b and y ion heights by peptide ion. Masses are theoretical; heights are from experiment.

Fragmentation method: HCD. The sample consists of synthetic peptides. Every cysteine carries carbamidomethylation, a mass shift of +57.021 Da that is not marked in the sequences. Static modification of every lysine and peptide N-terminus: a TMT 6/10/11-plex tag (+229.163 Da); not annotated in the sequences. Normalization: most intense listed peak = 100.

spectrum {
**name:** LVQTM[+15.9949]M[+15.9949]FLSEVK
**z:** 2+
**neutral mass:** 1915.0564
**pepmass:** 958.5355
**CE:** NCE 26
#mz  int  label
343.254  72  b1
376.276  100  y1
442.323  89  b2
475.344  59  y2
570.381  59  b3
604.387  21  y3
671.429  25  b4
691.419  49  y4
787.412  14  y11^2
804.503  25  y5
818.464  19  b5
965.500  8  b6
1098.607  17  y7
1112.568  14  b7
1225.652  15  b8
1245.642  13  y8
1312.684  12  b9
1346.690  33  y9
1441.727  25  b10
1474.748  31  y10
1540.795  32  b11
1573.817  27  y11
}

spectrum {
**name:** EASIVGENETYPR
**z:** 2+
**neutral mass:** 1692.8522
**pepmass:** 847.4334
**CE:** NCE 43
#mz  int  label
175.119  36  y1
272.172  48  y2
359.213  77  b1
430.250  49  b2
435.235  16  y3
517.282  100  b3
536.283  32  y4
630.366  58  b4
665.325  5  y5
729.434  29  b5
779.368  11  y6
786.456  18  b6
908.411  1  y7
915.498  12  b7
965.432  7  y8
1029.541  6  b8
1064.501  7  y9
1158.584  3  b9
1177.585  2  y10
1264.617  4  y11
1335.654  5  y12
}

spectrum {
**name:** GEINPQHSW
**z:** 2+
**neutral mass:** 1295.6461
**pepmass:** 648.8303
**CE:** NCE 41
#mz  int  label
205.097  3  y1
287.192  3  b1
292.129  4  y2
416.234  43  b2
429.188  4  y3
529.318  32  b3
643.361  100  b4
740.414  9  b5
868.473  18  b6
}

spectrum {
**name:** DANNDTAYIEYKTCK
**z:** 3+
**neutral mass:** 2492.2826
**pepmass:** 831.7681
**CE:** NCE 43
#mz  int  label
345.197  100  b1
376.276  43  y1
416.234  34  b2
497.810  6  y4^2
530.277  32  b3
536.306  28  y2
579.341  9  y5^2
637.354  36  y3
643.863  7  y6^2
644.320  18  b4
700.405  3  y7^2
759.347  65  b5
860.395  24  b6
931.432  33  b7
994.612  5  y4
1094.495  17  b8
1157.675  7  y5
1207.579  6  b9
1286.718  5  y6
1336.622  4  b10
}

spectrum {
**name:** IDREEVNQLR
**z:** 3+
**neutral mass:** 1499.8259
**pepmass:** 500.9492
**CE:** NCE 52
#mz  int  label
175.119  100  y1
288.203  14  y2
307.695  17  b3^2
343.254  30  b1
372.216  12  b4^2
416.262  10  y3
436.737  44  b5^2
458.281  59  b2
486.272  8  b6^2
522.283  3  y8^2
530.305  21  y4
543.293  11  b7^2
614.382  1  b3
629.373  13  y5
758.416  8  y6
872.468  4  b5
887.458  7  y7
1085.579  1  b7
}